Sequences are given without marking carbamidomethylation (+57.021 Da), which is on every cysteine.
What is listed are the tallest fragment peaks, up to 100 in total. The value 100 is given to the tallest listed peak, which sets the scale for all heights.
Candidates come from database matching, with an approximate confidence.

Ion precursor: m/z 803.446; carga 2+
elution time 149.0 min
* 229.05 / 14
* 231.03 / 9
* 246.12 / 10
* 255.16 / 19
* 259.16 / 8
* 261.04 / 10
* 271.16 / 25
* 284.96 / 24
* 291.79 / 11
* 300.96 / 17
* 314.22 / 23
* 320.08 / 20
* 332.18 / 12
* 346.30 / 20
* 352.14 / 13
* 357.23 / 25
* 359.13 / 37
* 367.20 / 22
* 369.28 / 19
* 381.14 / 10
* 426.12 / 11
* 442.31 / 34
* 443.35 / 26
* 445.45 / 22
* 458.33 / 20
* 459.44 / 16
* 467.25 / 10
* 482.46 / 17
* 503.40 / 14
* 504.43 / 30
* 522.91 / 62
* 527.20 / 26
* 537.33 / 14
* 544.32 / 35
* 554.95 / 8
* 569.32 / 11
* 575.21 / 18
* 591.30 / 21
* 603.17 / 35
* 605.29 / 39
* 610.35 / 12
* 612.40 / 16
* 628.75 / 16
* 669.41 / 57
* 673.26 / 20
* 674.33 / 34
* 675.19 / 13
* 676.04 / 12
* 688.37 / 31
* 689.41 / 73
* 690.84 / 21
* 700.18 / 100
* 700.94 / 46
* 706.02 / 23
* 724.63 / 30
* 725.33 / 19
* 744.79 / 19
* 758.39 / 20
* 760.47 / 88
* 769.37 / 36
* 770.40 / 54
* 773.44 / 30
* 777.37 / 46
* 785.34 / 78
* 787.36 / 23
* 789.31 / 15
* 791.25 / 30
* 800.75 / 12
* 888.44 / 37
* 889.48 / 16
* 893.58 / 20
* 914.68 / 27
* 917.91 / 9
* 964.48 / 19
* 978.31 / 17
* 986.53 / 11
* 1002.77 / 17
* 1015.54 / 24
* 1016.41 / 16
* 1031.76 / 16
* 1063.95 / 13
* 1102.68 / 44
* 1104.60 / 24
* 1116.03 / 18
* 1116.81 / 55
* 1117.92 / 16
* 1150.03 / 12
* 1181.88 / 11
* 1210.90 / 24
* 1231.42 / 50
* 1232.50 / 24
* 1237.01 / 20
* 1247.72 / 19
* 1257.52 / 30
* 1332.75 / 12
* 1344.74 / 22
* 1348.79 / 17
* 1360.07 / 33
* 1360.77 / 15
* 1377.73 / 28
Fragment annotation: y3 = 261.04; y4 = 332.18; y5 = 445.45; y6 = 544.32; y8 = 700.18; y10 = 914.68; y11 = 1015.54; y12 = 1116.81; y13 = 1247.72; y14 = 1360.77; b2 = 246.12; b3 = 359.13; b5 = 591.30; y4-H2O = 314.22; b2-NH3 = 229.05; b6-H2O = 674.33; b7-H2O = 787.36; b8-H2O = 888.44; a7 = 777.37; b8-H2O isotope = 889.48; y11 isotope = 1016.41; y12 isotope = 1117.92
Suggested sequence: MNLMTTITGVVLAGGK
How sure: 99%
Modified residues: none; Elemental formula: C69H124N18O21S2; Bonds covered: 10 of 15; Protein match: Molybdenum cofactor guanylyltransferase (mobA, P58221); Protein positions: 1-16; Organism: Escherichia coli; Neutral mass: 1604.877 Da; Stretches of unproven order: M1-N2, I7-T8, G9-V10, G14-K16

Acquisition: The sample originates from Escherichia coli. Sample conditions: material: cells. The proteins had been digested by trypsin. Spectra were recorded on LTQ Orbitrap Elite using CID fragmentation. Fragment masses are of low resolution, good to about 0.5 m/z.